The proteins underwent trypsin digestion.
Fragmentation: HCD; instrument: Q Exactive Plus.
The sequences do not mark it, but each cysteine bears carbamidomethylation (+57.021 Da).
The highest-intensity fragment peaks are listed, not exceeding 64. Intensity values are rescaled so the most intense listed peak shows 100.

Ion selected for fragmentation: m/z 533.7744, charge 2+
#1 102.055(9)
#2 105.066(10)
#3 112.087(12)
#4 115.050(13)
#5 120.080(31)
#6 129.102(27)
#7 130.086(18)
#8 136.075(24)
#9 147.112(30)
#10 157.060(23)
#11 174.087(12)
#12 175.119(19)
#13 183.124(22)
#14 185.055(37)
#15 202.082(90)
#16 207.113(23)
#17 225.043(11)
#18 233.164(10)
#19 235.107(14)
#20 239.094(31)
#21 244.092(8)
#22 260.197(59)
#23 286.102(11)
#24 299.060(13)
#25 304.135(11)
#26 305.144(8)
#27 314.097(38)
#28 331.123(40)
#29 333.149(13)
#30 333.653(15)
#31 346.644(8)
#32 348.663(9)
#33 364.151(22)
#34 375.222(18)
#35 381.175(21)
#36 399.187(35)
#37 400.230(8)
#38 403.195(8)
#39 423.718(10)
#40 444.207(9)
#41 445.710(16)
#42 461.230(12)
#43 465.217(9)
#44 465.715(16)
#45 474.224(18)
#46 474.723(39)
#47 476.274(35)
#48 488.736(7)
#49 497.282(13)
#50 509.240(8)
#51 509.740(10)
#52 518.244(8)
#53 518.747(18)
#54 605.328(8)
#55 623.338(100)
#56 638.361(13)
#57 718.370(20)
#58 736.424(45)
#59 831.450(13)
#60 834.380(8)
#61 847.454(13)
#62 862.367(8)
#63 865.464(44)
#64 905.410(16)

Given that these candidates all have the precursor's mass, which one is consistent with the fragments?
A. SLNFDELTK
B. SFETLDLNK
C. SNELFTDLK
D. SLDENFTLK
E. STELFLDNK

SNELFTDLK, candidate C.

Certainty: very high
Interpreted peaks: E immonium 102.055, F immonium 120.080, y1-H2O 129.102, y1-NH3 130.086, y1 147.112, a2 174.087, b2-NH3 185.055, b2 202.082, internal-NE 244.092, y2 260.197, b3-NH3 314.097, b3 331.123, internal-FTD 364.151, y3 375.222, b4 444.207, y4 476.274, y5-H2O 605.328, y5 623.338, y6 736.424, y7-H2O 847.454, y7 865.464